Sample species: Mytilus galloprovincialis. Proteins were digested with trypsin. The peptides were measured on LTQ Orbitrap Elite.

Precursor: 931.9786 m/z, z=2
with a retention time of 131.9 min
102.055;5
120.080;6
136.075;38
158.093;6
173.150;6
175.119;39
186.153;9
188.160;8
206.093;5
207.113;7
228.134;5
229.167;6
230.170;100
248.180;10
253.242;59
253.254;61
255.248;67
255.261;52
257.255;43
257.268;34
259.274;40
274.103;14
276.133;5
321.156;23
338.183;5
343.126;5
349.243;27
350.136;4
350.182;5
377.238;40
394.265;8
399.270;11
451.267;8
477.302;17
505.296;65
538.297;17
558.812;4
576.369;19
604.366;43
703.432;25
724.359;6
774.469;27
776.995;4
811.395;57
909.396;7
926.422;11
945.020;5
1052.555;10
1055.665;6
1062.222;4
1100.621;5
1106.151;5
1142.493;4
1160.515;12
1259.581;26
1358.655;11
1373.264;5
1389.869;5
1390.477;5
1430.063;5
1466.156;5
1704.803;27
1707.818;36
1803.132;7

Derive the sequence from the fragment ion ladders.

Since the precursor at m/z 931.9786 has charge 2+, its neutral mass is 1861.943 Da.

Here is the y series, read from the C-terminus and starting from water plus a proton (19.018):
y1 175.119: +156.101 = R
y2 338.183: +163.064 = Y
y3 451.267: +113.084 = L/I
y4 538.297: +87.030 = S
y? 724.359: +186.062 = maybe W, or A + D, or E + G; order not shown
y? 811.395: +87.036 = S
y? 926.422: +115.027 = D
y? 1160.515: +234.093 = maybe A + Y, or F + S, or H + P; order not shown
y? 1259.581: +99.066 = V
y? 1358.655: +99.074 = V
Taking the last y ion from MH+ leaves 504.29 = maybe F + Q, after taking off the terminal +229.16; order not shown

b-ion series, N-terminus onward, starting at 1.007 (a proton):
b1 377.238: +376.231 = F with the terminal +229.16
b2 505.296: +128.058 = Q
b3 604.366: +99.070 = V
b4 703.432: +99.066 = V
b5 774.469: +71.037 = A
b7 1052.555: +278.086 = maybe D + Y, or M + M(+15.99); order not shown

The complement of y 926.422 lies 163.07 from b 774.469: Y

These steps get as far as [+229.1629]-FQVVAYDS<186.062>SLYR, leaving the gaps open. L is written for L/I.

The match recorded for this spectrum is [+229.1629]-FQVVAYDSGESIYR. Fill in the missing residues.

Gap 186.062 -> GE (186.064)
Its calculated mass is 1861.941 Da, and the precursor gives 1861.943.

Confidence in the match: very high
Explained peaks: 175.119 = y1+, 338.183 = y2+, 451.267 = y3+, 538.297 = y4+, 724.359 = y6+, 811.395 = y7+, 926.422 = y8+, 1160.515 = y10+, 1259.581 = y11+, 1358.655 = y12+, 377.238 = b1+, 505.296 = b2+, 604.366 = b3+, 703.432 = b4+, 774.469 = b5+, 1052.555 = b7+, 158.093 = y1-NH3+, 321.156 = y2-NH3+, 909.396 = y8-NH3+, 349.243 = a1+, 477.302 = a2+, 576.369 = a3+, 228.134 = int(QV), 274.103 = int(SGE), 350.136 = int(AYD), 102.055 = imm. E, 120.080 = imm. F, 136.075 = imm. Y, 230.170 = cleaved tag